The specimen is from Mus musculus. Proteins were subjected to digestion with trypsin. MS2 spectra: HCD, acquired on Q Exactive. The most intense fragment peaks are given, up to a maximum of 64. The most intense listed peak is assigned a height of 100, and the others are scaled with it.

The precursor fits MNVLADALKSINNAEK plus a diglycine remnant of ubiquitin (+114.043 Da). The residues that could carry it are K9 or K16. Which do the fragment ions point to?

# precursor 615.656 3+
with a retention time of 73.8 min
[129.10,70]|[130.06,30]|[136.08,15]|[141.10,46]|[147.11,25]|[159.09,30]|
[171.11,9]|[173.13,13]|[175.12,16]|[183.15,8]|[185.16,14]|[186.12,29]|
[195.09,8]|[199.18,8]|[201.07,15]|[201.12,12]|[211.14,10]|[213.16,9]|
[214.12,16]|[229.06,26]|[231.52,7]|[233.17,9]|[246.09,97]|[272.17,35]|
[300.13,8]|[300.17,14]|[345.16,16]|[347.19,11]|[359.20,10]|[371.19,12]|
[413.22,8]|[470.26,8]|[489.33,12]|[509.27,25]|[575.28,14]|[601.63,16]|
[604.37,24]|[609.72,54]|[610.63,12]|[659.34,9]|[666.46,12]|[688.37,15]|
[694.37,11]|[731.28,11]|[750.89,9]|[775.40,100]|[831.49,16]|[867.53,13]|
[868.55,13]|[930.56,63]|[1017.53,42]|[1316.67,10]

Compatible with y1 at 147.11, y6 at 688.37 and y7 at 775.40: K9. Not compatible: K16. Site = K9; peptide = MNVLADALK(gg)SINNAEK.

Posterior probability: 0.99
Ions assigned: 129.10 y1-H2O, 147.11 y1, 229.06 b2-NH3, 246.09 b2, 345.16 b3, 347.19 y3, 371.19 internal-LADA, 509.27 y8++, 575.28 y5, 688.37 y6, 694.37 y12++, 750.89 y13++, 775.40 y7, 1017.53 y8, 1316.67 y11